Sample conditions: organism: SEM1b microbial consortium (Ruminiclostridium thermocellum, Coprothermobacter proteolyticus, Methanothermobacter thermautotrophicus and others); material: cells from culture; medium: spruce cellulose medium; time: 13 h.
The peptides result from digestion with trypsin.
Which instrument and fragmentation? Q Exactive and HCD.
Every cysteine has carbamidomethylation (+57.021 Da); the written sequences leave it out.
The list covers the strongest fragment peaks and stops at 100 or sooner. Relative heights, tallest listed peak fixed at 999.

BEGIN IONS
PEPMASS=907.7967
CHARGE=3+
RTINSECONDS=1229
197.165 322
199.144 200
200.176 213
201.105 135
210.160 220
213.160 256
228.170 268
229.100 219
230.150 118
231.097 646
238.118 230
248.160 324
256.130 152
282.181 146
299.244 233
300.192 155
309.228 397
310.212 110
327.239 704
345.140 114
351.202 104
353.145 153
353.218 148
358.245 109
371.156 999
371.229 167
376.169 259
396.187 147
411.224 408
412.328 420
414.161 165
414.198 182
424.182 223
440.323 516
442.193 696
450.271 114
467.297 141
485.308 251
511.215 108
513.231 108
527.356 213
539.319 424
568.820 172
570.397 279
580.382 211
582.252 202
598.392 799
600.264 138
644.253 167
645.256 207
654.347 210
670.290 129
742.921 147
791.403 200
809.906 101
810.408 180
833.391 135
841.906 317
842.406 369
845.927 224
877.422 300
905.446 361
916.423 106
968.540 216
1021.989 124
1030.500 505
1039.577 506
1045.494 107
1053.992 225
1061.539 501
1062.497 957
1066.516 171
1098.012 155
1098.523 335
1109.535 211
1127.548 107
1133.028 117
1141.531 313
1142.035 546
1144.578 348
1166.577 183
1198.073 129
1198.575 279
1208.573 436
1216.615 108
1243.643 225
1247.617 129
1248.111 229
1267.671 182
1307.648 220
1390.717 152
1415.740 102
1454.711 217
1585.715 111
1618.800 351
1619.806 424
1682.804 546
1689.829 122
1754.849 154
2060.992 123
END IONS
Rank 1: KVVISAPSADAPMFVM[+15.9949]GVNHDKYTK
Confidence in the match: 99%
PTMs: oxidation on M16
Elemental formula: C121H193N31O36S2
Matched intensity: 78%
Cleavages seen: 18 of 24
Order not fixed by the main ion series: K1-V2, P7-D10, G17-V18, T24-K25
Peaks accounted for:
int. VV	199.144
a2	200.176
int. PM-28	201.105
b2-18	210.160
int. VI	213.160
b2	228.170
int. PM	229.100
y2-18	230.150
int. SAP-18	238.118
y2	248.160
int. SAP	256.130
int. VIS-18	282.181
a3	299.244
int. VIS	300.192
b3-18	309.228
b3-17	310.212
b3	327.239
int. SADA	345.140
int. PSAD	371.156
int. VISA	371.229
int. PMF	376.169
y3	411.224
a4	412.328
b4	440.323
int. PSADA	442.193
b5	527.356
y4	539.319
b12^2+	568.820
a6	570.397
b6-18	580.382
b6	598.392
y5	654.347
y6	791.403
y14-64^2+	809.906
y14-64^2+ isotope	810.408
y14-17^2+	833.391
y14^2+	841.906
y14^2+ isotope	842.406
y15^2+	877.422
y7	905.446
b10	968.540
y19-64^2+	1030.500
b11	1039.577
y19-17^2+	1053.992
y9	1061.539
y19^2+	1062.497
y20^2+	1098.012
y20^2+ isotope	1098.523
y21-64^2+	1109.535
y21-17^2+	1133.028
y21^2+	1141.531
y21^2+ isotope	1142.035
y10-64	1144.578
y22^2+	1198.073
y22^2+ isotope	1198.575
y10	1208.573
y11-64	1243.643
y23^2+	1247.617
y23^2+ isotope	1248.111
b13	1267.671
y11	1307.648
y12-64	1390.717
y12	1454.711
y14-64	1618.800
y14-64 isotope	1619.806
y14	1682.804